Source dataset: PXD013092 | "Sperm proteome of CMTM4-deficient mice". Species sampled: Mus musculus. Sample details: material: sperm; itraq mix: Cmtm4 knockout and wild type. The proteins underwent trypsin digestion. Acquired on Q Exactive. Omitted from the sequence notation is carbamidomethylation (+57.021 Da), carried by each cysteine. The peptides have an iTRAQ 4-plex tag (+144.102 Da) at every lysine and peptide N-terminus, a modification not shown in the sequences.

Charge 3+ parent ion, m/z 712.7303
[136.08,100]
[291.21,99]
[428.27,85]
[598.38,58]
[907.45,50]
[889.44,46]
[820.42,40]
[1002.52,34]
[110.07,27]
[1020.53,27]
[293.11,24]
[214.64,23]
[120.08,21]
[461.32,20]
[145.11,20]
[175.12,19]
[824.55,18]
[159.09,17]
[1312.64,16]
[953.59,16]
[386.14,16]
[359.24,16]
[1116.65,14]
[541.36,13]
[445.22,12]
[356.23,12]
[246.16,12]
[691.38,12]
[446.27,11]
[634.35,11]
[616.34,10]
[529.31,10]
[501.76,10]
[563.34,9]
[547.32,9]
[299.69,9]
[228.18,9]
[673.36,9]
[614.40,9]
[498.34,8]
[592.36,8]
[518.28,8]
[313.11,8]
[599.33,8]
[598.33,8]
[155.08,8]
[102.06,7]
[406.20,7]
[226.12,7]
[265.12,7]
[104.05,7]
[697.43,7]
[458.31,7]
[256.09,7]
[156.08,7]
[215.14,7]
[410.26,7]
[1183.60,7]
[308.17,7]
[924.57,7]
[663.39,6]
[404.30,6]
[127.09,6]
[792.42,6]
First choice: TLSTSGESLYEILGLHK (prob. 99%)
Mods: only the fixed ones; Chemical formula: C90[13C]6H158N22[15N]2O30; Intensity explained: 77%; Backbone bonds with an ion: 16 of 16; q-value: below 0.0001; Species: Mus musculus; Measured neutral mass: 2135.169 Da; Order taken from the database: none
Labelled peaks:
| m/z | ion |
|---|---|
| 291.21 | y1 +K |
| 428.27 | y2 +H |
| 214.64 | y2^2 |
| 541.36 | y3 +L |
| 598.38 | y4 +G |
| 299.69 | y4^2 |
| 356.23 | y5^2 +L |
| 824.55 | y6 +I |
| 953.59 | y7 +E |
| 1116.65 | y8 +Y |
| 246.16 | b1 +T |
| 359.24 | b2 +L |
| 446.27 | b3 +S |
| 547.32 | b4 +T |
| 634.35 | b5 +S |
| 691.38 | b6 +G |
| 820.42 | b7 +E |
| 907.45 | b8 +S |
| 1020.53 | b9 +L |
| 1183.60 | b10 +Y |
| 1312.64 | b11 +E |
| 410.26 | y2-18 |
| 529.31 | b4-18 |
| 616.34 | b5-18 |
| 673.36 | b6-18 |
| 889.44 | b8-18 |
| 1002.52 | b9-18 |
| 792.42 | a7 |
| 265.12 | internal YE-28 |
| 293.11 | internal YE |
| 308.17 | internal GLH |
| 406.20 | internal LYE |
| 102.06 | imm E |
| 110.07 | imm H |
| 136.08 | imm Y |
| 145.11 | whole tag |
| 215.14 | y2^2 M+1 |